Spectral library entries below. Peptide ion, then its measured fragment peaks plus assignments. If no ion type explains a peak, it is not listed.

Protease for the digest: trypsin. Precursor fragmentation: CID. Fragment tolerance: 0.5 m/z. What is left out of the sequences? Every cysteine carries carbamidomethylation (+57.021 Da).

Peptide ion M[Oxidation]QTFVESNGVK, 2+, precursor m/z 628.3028
258.15 7 b(2)-18
259.13 20 b(2)-17
276.15 31 b(2)
303.31 4 y(3)
359.26 19 b(3)-18
377.25 18 b(3)
417.29 6 y(4)
496.33 6 a(4)
504.29 40 y(5)
505.35 6 y(5) isotope
633.33 42 y(6)
634.32 12 y(6) isotope
715.43 4 y(7)-17
732.41 90 y(7)
733.42 23 y(7) isotope
752.35 7 b(6)
879.49 100 y(8)
880.45 43 y(8) isotope
980.48 93 y(9)
981.54 37 y(9) isotope
1109.51 5 b(10)
Match confidence: very high

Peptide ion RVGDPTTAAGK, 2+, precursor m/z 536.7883
204.13 8 y(2)
239.22 3 b(2)-17
256.22 3 b(2)
275.26 11 y(3)
313.32 9 b(3)
346.30 14 y(4)
411.32 32 b(4)-17
412.36 5 b(4)-17 isotope
447.39 8 y(5)
608.40 3 b(6)-18
626.38 5 b(6)
627.41 10 y(7)-18
645.44 100 y(7)
646.45 27 y(7) isotope
709.43 9 b(7)-18
727.45 8 b(7)
770.50 5 a(8)
780.47 3 b(8)-18
798.42 18 b(8)
841.49 5 a(9)
869.53 26 b(9)
870.53 11 b(9) isotope
916.54 3 y(10)
926.58 19 b(10)
927.51 7 b(10) isotope
Match confidence: very high

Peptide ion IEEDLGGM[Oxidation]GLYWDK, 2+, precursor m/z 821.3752
262.19 6 y(2)
372.21 4 b(3)
448.23 20 y(3)
449.37 3 y(3) isotope
469.14 4 b(4)-18
487.19 9 b(4)
572.31 6 a(5)
578.37 5 y(10)^2+
582.22 4 b(5)-18
600.13 9 b(5)
601.24 4 b(5) isotope
611.24 46 y(4)
612.26 8 y(4) isotope
657.32 5 b(6)
861.46 6 b(8)
918.48 3 b(9)
928.37 9 y(7)
929.51 3 y(7) isotope
967.54 3 y(8)-18
985.43 29 y(8)
986.43 9 y(8) isotope
1013.44 8 b(10)-18
1031.44 16 b(10)
1032.37 5 b(10) isotope
1042.43 100 y(9)
1043.41 34 y(9) isotope
1155.50 17 y(10)
1156.58 10 y(10) isotope
1194.47 10 b(11)
1195.58 6 b(11) isotope
1270.52 20 y(11)
1271.57 7 y(11) isotope
1380.50 8 b(12)
1399.61 18 y(12)
1400.62 7 y(12) isotope
1495.59 6 b(13)
1496.63 5 b(13) isotope
Match confidence: very high

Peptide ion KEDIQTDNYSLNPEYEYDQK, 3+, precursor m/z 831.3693
423.25 8 y(6)^2+
486.28 7 b(4)
536.31 58 y(8)^2+
553.24 9 y(4)
554.26 55 b(9)^2+
588.77 11 b(10)-18^2+
593.32 18 y(9)^2+
597.55 8 b(10)^2+
614.31 8 b(5)
645.48 14 b(11)-18^2+
654.53 11 b(11)^2+
664.34 11 y(5)-18
682.24 14 y(5)
683.31 7 y(5) isotope
693.62 10 y(11)^2+
845.36 14 y(6)
846.34 9 y(6) isotope
906.18 7 b(15)^2+
940.08 10 y(15)^2+
970.59 11 b(16)^2+
1071.44 100 y(8)
1072.43 53 y(8) isotope
1107.48 9 b(9)
1185.46 31 y(9)
1186.49 16 y(9) isotope
1194.54 7 b(10)
1307.72 16 b(11)
1308.74 8 b(11) isotope
1421.60 18 b(12)
1422.66 12 b(12) isotope
Match confidence: high

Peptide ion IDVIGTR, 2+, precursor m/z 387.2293
157.16 2 y(1)-18
158.10 3 y(1)-17
175.11 13 y(1)
201.08 11 a(2)
229.13 37 b(2)
300.25 7 a(3)
413.34 9 a(4)
423.33 6 b(4)-18
424.36 1 b(4)-18 isotope
441.29 17 b(4)
442.28 2 b(4) isotope
446.33 70 y(4)
447.32 7 y(4) isotope
527.31 2 y(5)-18
545.35 100 y(5)
546.36 14 y(5) isotope
660.38 18 y(6)
661.37 4 y(6) isotope
Match confidence: very high